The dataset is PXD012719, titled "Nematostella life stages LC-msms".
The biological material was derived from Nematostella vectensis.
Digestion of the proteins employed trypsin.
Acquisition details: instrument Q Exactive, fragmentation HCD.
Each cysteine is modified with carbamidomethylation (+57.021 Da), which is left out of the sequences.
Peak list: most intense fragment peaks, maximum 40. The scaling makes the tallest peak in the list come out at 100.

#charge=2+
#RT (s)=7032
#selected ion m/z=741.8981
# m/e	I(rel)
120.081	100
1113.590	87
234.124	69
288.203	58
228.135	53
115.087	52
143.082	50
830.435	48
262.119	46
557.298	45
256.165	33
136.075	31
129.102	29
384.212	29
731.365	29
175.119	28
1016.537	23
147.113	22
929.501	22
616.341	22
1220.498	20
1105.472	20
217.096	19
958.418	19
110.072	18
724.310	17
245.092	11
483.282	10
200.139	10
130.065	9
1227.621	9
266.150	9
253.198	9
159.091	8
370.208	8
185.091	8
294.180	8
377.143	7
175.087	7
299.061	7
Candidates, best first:
* [+43.0058]-VINPSVVDNVDLR (confidence 85%)
* anything else (confidence 15%)
Mods: carbamylation on the N-terminus; Formula: C63H107N19O22; Calculated monoisotopic mass: 1481.7838 Da; Precursor error: -1.5 ppm; Bond coverage: 10 of 12; From protein: T-complex protein 1 subunit delta (NEMVEDRAFT_v1g176357, A7T288); Taxon: Nematostella vectensis; Neutral mass: 1481.782 Da; Stretches of unproven order: N9-D11
Fragment ions: y1 175.119, y2 288.203, y5 616.341, y6 731.365, y7 830.435, y8 929.501, y9 1016.537, y10 1113.590, y10^2 557.298, y11 1227.621, b1 143.082, b2 256.165, b3 370.208, a1 115.087, PS internal 185.091, IN-CO internal 200.139, IN internal 228.135